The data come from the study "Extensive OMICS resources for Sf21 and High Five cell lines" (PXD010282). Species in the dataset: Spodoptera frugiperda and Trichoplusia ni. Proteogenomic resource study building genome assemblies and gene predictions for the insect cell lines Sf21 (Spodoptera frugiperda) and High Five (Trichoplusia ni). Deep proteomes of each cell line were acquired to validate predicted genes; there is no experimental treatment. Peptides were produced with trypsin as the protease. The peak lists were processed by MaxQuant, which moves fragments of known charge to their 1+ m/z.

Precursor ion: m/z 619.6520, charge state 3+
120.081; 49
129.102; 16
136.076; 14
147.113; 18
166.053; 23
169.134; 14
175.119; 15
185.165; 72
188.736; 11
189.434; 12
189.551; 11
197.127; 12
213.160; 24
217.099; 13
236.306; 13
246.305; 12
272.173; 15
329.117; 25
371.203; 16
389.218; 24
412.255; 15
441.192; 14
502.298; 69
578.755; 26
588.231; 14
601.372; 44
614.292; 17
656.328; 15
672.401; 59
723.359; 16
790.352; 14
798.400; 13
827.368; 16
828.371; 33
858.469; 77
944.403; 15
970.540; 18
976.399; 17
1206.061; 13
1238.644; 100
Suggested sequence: LVQAPVDEM[Oxidation]GEAVIQNK, near certain
Theoretical neutral mass: 1855.9350 Da | Matched intensity: 48% | Cleavages seen: 8 of 16 | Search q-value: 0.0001 | Stretches of unproven order: L1-V2, Q3-A4, P5-M9, G10-E11, Q15-N16
Fragment ions:
147.113  y1
389.218  y3
502.298  y4
601.372  y5
672.401  y6
858.469  y8
723.359  y13 2+
213.160  b2
412.255  b4
129.102  y1-H2O
371.203  y3-H2O
185.165  a2
169.134  PV-CO internal
197.127  PV internal
588.231  PVDEM[Oxidation] internal